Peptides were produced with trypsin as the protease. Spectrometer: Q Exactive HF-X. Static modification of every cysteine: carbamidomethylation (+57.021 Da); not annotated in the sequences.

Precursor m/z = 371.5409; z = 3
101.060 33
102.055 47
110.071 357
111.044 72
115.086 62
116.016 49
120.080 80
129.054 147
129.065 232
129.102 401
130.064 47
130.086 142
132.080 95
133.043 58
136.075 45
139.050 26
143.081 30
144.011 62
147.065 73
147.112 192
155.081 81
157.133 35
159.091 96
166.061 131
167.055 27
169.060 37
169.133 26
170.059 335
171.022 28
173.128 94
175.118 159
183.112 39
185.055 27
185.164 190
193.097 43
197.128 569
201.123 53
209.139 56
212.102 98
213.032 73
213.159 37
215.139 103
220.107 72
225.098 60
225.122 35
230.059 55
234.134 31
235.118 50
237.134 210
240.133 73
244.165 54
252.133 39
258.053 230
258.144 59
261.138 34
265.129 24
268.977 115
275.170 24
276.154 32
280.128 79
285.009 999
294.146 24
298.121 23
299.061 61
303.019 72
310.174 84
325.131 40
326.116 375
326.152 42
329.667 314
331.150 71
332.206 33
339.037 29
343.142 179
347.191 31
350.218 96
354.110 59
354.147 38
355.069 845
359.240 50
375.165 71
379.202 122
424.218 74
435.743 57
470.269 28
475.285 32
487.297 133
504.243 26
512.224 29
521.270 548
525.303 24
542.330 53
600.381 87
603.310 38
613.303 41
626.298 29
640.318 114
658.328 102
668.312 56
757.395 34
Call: EIIVHPNYK
Certainty: 0.99
Alternative assignments: -
Modified residues: none
Chemical formula: C52H81N13O14
Precursor mass error: -1.5 ppm
Intensity explained: 26%
Cleavages seen: 7 of 8
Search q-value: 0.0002
Measured neutral mass: 1111.601 Da
What each peak is: 147.112 -> y1+, 310.174 -> y2+, 424.218 -> y3+, 521.270 -> y4+, 261.138 -> y4++, 658.328 -> y5+, 329.667 -> y5++, 757.395 -> y6+, 379.202 -> y6++, 435.743 -> y7++, 129.102 -> y1-H2O+, 130.086 -> y1-NH3+, 504.243 -> y4-NH3+, 225.122 -> b2-H2O+, 102.055 -> a1+, 215.139 -> a2+, 350.218 -> internal IVH, 375.165 -> internal PNY, 512.224 -> internal HPNY, 110.071 -> imm. H, 136.075 -> imm. Y